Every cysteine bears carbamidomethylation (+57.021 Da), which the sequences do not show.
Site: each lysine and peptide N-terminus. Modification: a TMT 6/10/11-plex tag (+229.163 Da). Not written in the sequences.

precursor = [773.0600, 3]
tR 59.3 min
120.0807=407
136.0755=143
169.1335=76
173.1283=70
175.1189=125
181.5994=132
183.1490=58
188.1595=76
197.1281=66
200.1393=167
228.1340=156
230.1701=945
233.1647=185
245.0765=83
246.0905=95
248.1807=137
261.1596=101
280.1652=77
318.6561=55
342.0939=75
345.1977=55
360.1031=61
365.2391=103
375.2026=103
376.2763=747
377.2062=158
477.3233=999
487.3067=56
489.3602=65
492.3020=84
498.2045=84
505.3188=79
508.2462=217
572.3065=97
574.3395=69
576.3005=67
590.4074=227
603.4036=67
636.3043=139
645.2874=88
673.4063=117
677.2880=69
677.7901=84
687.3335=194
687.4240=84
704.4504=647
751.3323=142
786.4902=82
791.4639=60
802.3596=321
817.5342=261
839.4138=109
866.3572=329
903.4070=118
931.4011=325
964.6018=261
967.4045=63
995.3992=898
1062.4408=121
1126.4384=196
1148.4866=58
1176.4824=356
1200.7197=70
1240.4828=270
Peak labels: 120.0807 (imm. F), 200.1393 (NI-CO internal), 228.1340 (NI internal), 230.1701 (cleaved tag), 233.1647 (IF-CO internal), 245.0765 (DE internal), 246.0905 (MN internal), 261.1596 (IF internal), 342.0939 (DDE-H2O internal), 360.1031 (DDE internal), 375.2026 (NIF internal), 376.2763 (y_1+), 377.2062 (b_1+), 477.3233 (y_2+), 508.2462 (b_2+), 572.3065 (b_3-CH4SO+), 590.4074 (y_3+), 636.3043 (b_3+), 687.3335 (b_4-CH4SO+), 687.4240 (y_4-NH3+), 704.4504 (y_4+), 751.3323 (b_4+), 802.3596 (b_5-CH4SO+), 817.5342 (y_5+), 866.3572 (b_5+), 931.4011 (b_6-CH4SO+), 964.6018 (y_6+), 967.4045 (a_6+), 995.3992 (b_6+), 1062.4408 (b_7-CH4SO+), 1126.4384 (b_7+), 1176.4824 (b_8-CH4SO+), 1240.4828 (b_8+)
Peptide: M[Oxidation]MQDDEMNIFINLTK
Estimated confidence: high
Modifications: oxidation on M1
Formula: C94[13C]8H167N21[15N]2O31S3
Monoisotopic mass: 2316.1570 Da
Backbone bonds with an ion: 14 of 14
Taxon: Rattus norvegicus
Stretches of unproven order: none

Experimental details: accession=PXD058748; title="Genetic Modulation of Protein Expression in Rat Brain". The sample under study is from Rattus norvegicus. Conditions of this sample: material: whole brain. The peptides come from proteins digested with trypsin. Spectra were acquired by HCD fragmentation; the instrument was Orbitrap Fusion.